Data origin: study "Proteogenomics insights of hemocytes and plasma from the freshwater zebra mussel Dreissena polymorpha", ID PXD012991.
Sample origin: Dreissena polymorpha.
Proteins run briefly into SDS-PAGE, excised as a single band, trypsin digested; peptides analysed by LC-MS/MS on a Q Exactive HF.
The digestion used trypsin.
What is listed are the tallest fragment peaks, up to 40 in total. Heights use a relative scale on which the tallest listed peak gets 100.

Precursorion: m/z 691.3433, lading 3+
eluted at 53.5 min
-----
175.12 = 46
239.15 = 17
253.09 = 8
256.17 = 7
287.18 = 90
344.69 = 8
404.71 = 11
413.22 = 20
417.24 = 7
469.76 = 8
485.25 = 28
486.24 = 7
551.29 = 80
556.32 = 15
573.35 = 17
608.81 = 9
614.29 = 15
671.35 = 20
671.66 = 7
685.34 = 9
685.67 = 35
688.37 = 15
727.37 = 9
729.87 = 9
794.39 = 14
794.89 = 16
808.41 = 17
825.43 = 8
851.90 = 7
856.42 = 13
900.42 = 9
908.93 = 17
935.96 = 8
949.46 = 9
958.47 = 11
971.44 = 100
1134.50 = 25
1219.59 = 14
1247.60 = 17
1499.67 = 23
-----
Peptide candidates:
1) VRNDELEDYLHDIRER, probability 99%
Formula: C87H138N28O31; Theoretical neutral mass: 2071.0083 Da; Precursor mass error: -0.1 ppm; Bond coverage: 12 of 15; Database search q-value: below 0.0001; Protein match: Myosin motor domain-containing protein (DPMN_026642, A0A9D4RDQ0); Protein positions: 808-823; Order not fixed by the main ion series: V1-R2, I13-E15
Peak assignments:
-----
175.12 = 46 y1
239.15 = 17 b2-NH3
253.09 = 8 internal HD
256.17 = 7 b2
287.18 = 90 y4++
344.69 = 8 y5++
404.71 = 11 y6-NH3++
413.22 = 20 y6++
417.24 = 7 unknown
469.76 = 8 y7++
485.25 = 28 b4
486.24 = 7 unknown
551.29 = 80 y8++
556.32 = 15 y4-NH3
573.35 = 17 y4
608.81 = 9 y9++
614.29 = 15 b5
671.35 = 20 y5-NH3
671.66 = 7 unknown
685.34 = 9 precursor-H2O+++
685.67 = 35 precursor-NH3+++
688.37 = 15 y5
727.37 = 9 b6
729.87 = 9 y11++
794.39 = 14 y12++
794.89 = 16 y12++ iso1
808.41 = 17 y6-NH3
825.43 = 8 y6
851.90 = 7 y13++
856.42 = 13 b7
900.42 = 9 y14-NH3++
908.93 = 17 y14++
935.96 = 8 unknown
949.46 = 9 b15++
958.47 = 11 unknown
971.44 = 100 b8
1134.50 = 25 b9
1219.59 = 14 a10
1247.60 = 17 b10
1499.67 = 23 b12
-----